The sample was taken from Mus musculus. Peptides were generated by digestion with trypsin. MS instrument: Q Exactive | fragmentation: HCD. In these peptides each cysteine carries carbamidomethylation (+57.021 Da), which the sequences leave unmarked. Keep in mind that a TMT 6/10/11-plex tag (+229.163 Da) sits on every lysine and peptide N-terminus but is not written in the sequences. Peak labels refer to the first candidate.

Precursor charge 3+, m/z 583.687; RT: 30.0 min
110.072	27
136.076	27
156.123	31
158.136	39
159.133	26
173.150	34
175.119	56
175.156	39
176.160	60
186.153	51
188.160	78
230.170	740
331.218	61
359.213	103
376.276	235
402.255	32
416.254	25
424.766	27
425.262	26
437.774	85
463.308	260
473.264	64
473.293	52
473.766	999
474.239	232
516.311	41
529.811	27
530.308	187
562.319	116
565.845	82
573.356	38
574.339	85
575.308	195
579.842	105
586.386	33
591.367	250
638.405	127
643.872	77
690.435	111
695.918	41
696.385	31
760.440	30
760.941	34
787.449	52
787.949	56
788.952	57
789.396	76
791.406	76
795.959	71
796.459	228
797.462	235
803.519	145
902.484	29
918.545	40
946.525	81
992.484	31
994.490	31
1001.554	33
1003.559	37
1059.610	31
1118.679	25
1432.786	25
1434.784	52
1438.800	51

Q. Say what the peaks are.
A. tag ion (230.170); a1 (331.218); b1 (359.213); y1 (376.276); b3²⁺ (416.254); y2 (463.308); internal-DK (473.293); b4²⁺ (473.766); b2 (474.239); b5²⁺ (530.308); y3-H2O (573.356); y3-NH3 (574.339); b6²⁺ (579.842); y3 (591.367); y7²⁺ (638.405); b7²⁺ (643.872); y4 (690.435); y8²⁺ (695.918); y5 (803.519); y6 (918.545); b4 (946.525); b5 (1059.610)

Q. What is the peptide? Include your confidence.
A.
  EDKDLVQSK | high, 99%